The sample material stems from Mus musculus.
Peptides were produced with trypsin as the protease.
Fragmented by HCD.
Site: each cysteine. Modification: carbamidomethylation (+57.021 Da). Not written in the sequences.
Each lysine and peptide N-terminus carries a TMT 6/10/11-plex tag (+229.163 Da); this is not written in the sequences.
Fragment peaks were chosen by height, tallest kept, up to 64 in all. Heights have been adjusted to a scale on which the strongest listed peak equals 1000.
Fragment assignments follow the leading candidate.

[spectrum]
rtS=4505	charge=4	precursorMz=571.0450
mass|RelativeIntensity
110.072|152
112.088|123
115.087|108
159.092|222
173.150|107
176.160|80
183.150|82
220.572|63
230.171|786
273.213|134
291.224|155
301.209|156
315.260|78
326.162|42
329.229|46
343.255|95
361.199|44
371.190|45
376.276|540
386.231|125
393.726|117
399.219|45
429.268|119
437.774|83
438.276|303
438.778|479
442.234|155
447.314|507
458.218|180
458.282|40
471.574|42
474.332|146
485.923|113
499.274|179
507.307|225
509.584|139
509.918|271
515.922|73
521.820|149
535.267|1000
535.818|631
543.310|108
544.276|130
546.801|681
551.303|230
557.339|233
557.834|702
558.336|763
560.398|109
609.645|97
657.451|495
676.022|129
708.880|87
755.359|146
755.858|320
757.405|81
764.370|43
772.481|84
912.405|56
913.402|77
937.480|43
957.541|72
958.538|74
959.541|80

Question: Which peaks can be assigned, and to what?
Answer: 376.276 -> y1 | 447.314 -> y2 | 560.398 -> y3 | 657.451 -> y4 | 329.229 -> y4^2+ | 772.481 -> y5 | 557.834 -> y7^2+ | 301.209 -> b1 | 429.268 -> b2 | 543.310 -> b3 | 442.234 -> b6-H3PO4^2+ | 535.267 -> b8-H3PO4^2+ | 273.213 -> a1 | 458.218 -> internal DWR | 112.088 -> immonium R-NH3 | 159.092 -> immonium W | 230.171 -> intact tag | 558.336 -> y7^2+ isotope

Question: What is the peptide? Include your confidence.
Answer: AQNS(ph)RDADWRDPLAK (prob. 99%)

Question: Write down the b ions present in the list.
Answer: b1, b2 and b3.

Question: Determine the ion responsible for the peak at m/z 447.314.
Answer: m/z 447.314 = y2; the last 2 residues (AK), charge 1+.

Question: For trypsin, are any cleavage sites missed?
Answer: 2 missed, following R5 and R10.